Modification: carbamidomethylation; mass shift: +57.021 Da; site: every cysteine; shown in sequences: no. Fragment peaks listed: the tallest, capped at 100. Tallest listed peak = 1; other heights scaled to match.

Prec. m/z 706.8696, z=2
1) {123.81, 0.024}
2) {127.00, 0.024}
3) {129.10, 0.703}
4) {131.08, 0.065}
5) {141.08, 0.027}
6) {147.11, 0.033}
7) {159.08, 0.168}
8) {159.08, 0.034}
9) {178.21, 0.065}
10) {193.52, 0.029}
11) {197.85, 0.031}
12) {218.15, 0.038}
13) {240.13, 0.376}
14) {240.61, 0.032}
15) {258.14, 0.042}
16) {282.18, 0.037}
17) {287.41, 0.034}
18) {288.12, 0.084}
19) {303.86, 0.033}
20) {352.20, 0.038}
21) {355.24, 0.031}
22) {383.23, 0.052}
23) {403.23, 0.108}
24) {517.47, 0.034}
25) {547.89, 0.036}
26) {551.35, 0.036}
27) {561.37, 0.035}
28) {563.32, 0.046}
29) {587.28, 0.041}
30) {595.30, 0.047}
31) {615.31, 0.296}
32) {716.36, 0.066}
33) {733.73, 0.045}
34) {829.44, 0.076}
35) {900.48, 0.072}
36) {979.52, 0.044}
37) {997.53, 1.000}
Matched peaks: 147.11 [y1] | 218.15 [y2] | 403.23 [y4] | 615.31 [y6] | 716.36 [y7] | 829.44 [y8] | 900.48 [y9] | 997.53 [y10] | 563.32 [y11 2+] | 159.08 [b2] | 288.12 [b3] | 129.10 [y1-H2O] | 979.52 [y10-H2O] | 131.08 [a2] | 240.13 [int(EK-H2O)] | 258.14 [int(EK)] | 282.18 [int(PAL)] | 383.23 [int(PALT)] | 595.30 [int(PALTPD)]
Assignment: SAEKPALTPDANAK (prob. 99%)
Modifications: none | Chemical formula: C60H101N17O22 | Precursor mass error: -4.3 ppm | Bonds covered: 10 of 13 | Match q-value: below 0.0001 | Organism: Flavobacterium johnsoniae | Neutral mass: 1411.725 Da | Order taken from the database: S1-A2, P9-D10, A11-N12

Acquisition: Source organism: Flavobacterium johnsoniae UW101. Digestion: trypsin. Acquisition instrument: Orbitrap Fusion Lumos.